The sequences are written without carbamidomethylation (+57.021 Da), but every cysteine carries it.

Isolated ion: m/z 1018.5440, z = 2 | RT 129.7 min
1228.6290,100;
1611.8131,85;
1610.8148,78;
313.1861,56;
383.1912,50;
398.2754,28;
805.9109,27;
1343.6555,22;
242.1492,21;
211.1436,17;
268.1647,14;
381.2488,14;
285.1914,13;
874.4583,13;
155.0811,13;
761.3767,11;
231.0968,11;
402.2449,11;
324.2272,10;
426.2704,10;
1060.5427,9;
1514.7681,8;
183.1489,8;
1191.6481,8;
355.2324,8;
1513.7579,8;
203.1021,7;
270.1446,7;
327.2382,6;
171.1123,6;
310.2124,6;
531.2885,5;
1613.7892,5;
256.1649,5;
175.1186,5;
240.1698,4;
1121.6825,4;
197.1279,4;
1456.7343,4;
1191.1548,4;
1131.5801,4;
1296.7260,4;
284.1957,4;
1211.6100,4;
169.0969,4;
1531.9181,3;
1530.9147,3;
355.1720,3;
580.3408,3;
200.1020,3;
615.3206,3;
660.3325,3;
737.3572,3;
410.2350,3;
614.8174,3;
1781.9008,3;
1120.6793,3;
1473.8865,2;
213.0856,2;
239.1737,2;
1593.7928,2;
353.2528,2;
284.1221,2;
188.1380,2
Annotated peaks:
y1	175.12
y4	402.24
y5	531.29
y6	660.33
y7	761.38
y8	874.46
y9	1060.54
y10	1131.58
y11	1228.63
y11^2+	614.82
y12	1343.66
y13	1456.73
y14	1513.76
y15	1610.81
y15^2+	805.91
b3	256.16
b4	313.19
b5	426.27
b7	580.34
y11-NH3	1211.61
y15-NH3	1593.79
a4	285.19
a5	398.28
int. PG	155.08
int. PA	169.10
int. LG	171.11
int. LP-CO	183.15
int. TE-CO	203.10
int. LP	211.14
int. DP	213.09
int. TE	231.10
int. ALG	242.15
int. GLP	268.16
int. DPA	284.12
int. LGL	284.20
int. ALGL	355.23
int. LGLP	381.25
int. PGID	383.19
y11^2+ isotope	615.32
y14 isotope	1514.77
y15 isotope	1611.81
Peptide: AALGLPGIDPAWITEEGGLR [99%]
Mods: none
Calculated mass: 2035.0738 Da
Species: Ruegeria pomeroyi
Observed mass: 2035.073 Da
Order taken from the database: A1-L3, G17-L19

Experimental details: Organisms in this study: Alteromonas macleodii and Ruegeria pomeroyi DSS-3. Experimental condition: strain: DSS-3; material: cells; medium: acetate. Cleaved with trypsin. Acquisition instrument: Orbitrap Fusion.